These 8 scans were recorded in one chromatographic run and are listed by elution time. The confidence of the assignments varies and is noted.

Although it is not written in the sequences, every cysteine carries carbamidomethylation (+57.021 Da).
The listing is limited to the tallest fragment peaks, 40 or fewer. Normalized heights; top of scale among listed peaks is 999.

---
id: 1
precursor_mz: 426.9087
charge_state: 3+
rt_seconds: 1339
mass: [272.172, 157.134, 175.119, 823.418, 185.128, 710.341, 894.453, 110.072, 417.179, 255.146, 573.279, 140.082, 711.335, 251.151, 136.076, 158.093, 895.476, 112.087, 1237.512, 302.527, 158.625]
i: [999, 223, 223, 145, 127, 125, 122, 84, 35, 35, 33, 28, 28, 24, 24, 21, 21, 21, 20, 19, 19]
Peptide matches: {"LALHRPGFDPR": "highly likely, 90%"}
Marked peaks: 110.072 is immonium H | 112.087 is immonium R-NH3 | 157.134 is a2 | 158.093 is y1-NH3 | 175.119 is y1 | 185.128 is b2 | 251.151 is int. LH | 255.146 is y2-NH3 | 272.172 is y2 | 417.179 is int. PGFD | 573.279 is y5-H2O

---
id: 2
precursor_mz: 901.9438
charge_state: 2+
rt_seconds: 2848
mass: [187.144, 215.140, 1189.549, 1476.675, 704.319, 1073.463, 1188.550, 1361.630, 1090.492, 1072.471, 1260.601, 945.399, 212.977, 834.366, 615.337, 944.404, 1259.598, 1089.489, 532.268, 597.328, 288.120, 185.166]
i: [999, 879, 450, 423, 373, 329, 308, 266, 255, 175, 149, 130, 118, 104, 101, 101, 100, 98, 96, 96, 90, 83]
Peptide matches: {"TLLDTAVQQEGDEQQK": "highly likely, 90%"}
Marked peaks: 187.144 is a2 | 215.140 is b2 | 288.120 is int. DTA | 532.268 is y4 | 597.328 is b6-H2O | 615.337 is b6 | 704.319 is y6 | 944.404 is y8-NH3 | 1072.471 is y9-NH3 | 1089.489 is y9 | 1188.550 is y10 | 1189.549 is y10 M+1 | 1259.598 is y11 | 1260.601 is y11 M+1

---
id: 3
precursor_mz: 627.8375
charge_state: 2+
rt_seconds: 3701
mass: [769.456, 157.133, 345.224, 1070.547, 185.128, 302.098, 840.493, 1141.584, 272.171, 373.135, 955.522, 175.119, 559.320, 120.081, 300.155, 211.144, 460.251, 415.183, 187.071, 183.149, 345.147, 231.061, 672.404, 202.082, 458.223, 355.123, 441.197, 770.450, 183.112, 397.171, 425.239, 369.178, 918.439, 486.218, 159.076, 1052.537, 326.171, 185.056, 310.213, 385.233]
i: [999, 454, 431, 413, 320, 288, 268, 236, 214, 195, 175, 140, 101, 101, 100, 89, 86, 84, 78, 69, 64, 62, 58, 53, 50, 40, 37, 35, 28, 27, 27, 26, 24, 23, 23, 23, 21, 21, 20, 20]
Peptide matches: {"IADDAPLVDGLR": "almost certain, 99%"}
Marked peaks: 157.133 is a2 | 159.076 is int. AD-CO | 175.119 is y1 | 183.149 is int. PL-CO | 185.128 is b2 | 187.071 is int. AD | 211.144 is int. PL | 231.061 is int. DD | 300.155 is b3 | 302.098 is int. ADD | 310.213 is int. PLV | 345.224 is y3 | 373.135 is int. ADDA | 385.233 is y7^2+ | 397.171 is b4-H2O | 415.183 is b4 | 425.239 is int. PLVD | 458.223 is a5 | 460.251 is y4 | 486.218 is b5 | 559.320 is y5 | 672.404 is y6 | 769.456 is y7 | 840.493 is y8 | 955.522 is y9 | 1052.537 is y10-H2O | 1070.547 is y10 | 1141.584 is y11

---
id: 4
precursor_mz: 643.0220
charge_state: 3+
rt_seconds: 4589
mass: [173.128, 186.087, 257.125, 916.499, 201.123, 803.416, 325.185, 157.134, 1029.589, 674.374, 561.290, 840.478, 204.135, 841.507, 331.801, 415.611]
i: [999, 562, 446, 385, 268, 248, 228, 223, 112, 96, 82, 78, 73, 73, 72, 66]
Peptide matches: {"TVIAVQVENEIGLLGDTR": "about even, 60%"}
Marked peaks: 173.128 is a2 | 201.123 is b2 | 561.290 is y5 | 674.374 is y6 | 840.478 is b8

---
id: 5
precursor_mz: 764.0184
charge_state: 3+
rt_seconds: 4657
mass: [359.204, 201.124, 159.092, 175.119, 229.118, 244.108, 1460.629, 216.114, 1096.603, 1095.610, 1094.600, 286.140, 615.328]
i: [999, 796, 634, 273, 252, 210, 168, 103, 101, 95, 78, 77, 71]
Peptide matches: {"DLGWTDEQQEDPFRVDPSR": "about even, 60%"}
Marked peaks: 159.092 is immonium W | 175.119 is y1 | 201.124 is a2 | 216.114 is int. GW-CO | 229.118 is b2 | 244.108 is int. GW | 286.140 is b3 | 359.204 is y3 | 615.328 is int. PFRVD

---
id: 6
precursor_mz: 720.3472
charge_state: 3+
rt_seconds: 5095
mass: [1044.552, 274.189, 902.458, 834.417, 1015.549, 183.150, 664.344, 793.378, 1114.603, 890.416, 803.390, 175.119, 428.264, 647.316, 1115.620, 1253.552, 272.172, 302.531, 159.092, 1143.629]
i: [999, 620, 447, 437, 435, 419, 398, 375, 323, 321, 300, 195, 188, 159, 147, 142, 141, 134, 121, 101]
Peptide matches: {"RLM(+15.99)TEWGFTDLEFQDVR": "highly likely, 90%"}
Marked peaks: 159.092 is immonium W | 175.119 is y1 | 274.189 is y2 | 647.316 is b5 | 664.344 is y5 | 793.378 is y6 | 890.416 is b7 | 1253.552 is b10
Likely co-fragmented peptide: TDRDTTLVLVPLGYADGVPR (3+, m/z 720.06): 272.172 is y2 | 428.264 is y4 | 803.390 is b7 | 902.458 is b8 | 1114.603 is b10

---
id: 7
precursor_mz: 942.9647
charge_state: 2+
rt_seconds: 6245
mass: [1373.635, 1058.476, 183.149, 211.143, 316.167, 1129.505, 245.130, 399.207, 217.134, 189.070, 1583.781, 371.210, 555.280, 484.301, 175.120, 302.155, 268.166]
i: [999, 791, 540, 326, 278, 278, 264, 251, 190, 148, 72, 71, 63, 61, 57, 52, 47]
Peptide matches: {"MGIPIPFAPSGFDTSGYK": "highly likely, 90%"}
Marked peaks: 183.149 is int. IP-CO | 189.070 is b2 | 211.143 is int. IP | 217.134 is int. PF-CO | 245.130 is int. PF | 268.166 is int. GIP | 302.155 is b3 | 316.167 is int. PFA | 371.210 is a4 | 399.207 is b4 | 555.280 is y5 | 1058.476 is y10 | 1129.505 is y11 | 1373.635 is y13 | 1583.781 is y15

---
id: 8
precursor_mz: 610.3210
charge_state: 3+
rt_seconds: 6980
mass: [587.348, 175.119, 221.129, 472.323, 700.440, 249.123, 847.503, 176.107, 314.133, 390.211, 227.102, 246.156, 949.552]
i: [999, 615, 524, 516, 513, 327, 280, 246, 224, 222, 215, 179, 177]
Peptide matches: {"FTATPESFTFIDLIAR": "highly likely, 90%"}
Marked peaks: 175.119 is y1 | 221.129 is a2 | 227.102 is int. PE | 246.156 is y2 | 249.123 is b2 | 314.133 is int. PES | 472.323 is y4 | 587.348 is y5 | 700.440 is y6 | 847.503 is y7

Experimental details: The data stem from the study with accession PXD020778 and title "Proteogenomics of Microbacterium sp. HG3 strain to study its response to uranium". The biological source of the sample is Microbacterium sp. Sample conditions: strain: HG3. Proteolytic enzyme: trypsin. Measured on Q Exactive HF.